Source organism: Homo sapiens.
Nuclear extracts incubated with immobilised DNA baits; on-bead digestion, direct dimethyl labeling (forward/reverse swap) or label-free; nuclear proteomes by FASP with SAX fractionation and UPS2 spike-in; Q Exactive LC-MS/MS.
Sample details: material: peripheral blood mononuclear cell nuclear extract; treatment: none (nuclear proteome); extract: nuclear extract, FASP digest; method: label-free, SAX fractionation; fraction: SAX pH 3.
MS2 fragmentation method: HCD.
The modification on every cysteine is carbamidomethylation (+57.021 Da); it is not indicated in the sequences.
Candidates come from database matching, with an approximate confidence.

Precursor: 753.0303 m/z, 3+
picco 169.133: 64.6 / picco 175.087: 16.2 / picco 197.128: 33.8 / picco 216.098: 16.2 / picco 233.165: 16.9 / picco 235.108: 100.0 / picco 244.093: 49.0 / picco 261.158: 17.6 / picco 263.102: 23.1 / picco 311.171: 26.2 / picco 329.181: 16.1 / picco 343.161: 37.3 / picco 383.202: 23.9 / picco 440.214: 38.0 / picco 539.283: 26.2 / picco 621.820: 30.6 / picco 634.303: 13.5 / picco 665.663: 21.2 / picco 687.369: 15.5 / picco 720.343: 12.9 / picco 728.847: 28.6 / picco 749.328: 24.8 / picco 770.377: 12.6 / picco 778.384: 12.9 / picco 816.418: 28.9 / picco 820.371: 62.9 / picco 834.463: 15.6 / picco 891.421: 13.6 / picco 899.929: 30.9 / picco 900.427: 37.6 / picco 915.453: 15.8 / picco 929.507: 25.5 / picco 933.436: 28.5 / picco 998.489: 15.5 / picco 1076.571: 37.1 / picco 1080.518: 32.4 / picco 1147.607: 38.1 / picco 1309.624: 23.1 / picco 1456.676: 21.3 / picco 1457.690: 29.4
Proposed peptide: DFPVNEVFTQFLADNHHQV - 99%
Molecular formula: C103H145N27O31 | Mass error: +4.0 ppm | Source protein: Serine-protein kinase ATM (ATM, Q13315) | Protein's organism: Homo sapiens
Peak assignments:
picco 169.133: 64.6 <int PV-28> / picco 175.087: 16.2 <?> / picco 197.128: 33.8 <int PV> / picco 216.098: 16.2 <int NE-28> / picco 233.165: 16.9 <int FL-28> / picco 235.108: 100.0 <a_2> / picco 244.093: 49.0 <int NE> / picco 261.158: 17.6 <int FL> / picco 263.102: 23.1 <b_2> / picco 311.171: 26.2 <int PVN> / picco 329.181: 16.1 <?> / picco 343.161: 37.3 <int VNE> / picco 383.202: 23.9 <y_3> / picco 440.214: 38.0 <int PVNE> / picco 539.283: 26.2 <int PVNEV> / picco 621.820: 30.6 <?> / picco 634.303: 13.5 <y_5> / picco 665.663: 21.2 <y_17^3> / picco 687.369: 15.5 <?> / picco 720.343: 12.9 <y_12-17^2> / picco 728.847: 28.6 <y_12^2> / picco 749.328: 24.8 <y_6> / picco 770.377: 12.6 <?> / picco 778.384: 12.9 <y_13^2> / picco 816.418: 28.9 <?> / picco 820.371: 62.9 <y_7> / picco 834.463: 15.6 <?> / picco 891.421: 13.6 <y_15-17^2> / picco 899.929: 30.9 <y_15^2> / picco 900.427: 37.6 <y_15^2 iso1> / picco 915.453: 15.8 <y_8-18> / picco 929.507: 25.5 <?> / picco 933.436: 28.5 <y_8> / picco 998.489: 15.5 <?> / picco 1076.571: 37.1 <?> / picco 1080.518: 32.4 <y_9> / picco 1147.607: 38.1 <?> / picco 1309.624: 23.1 <y_11> / picco 1456.676: 21.3 <y_12> / picco 1457.690: 29.4 <y_12 iso1>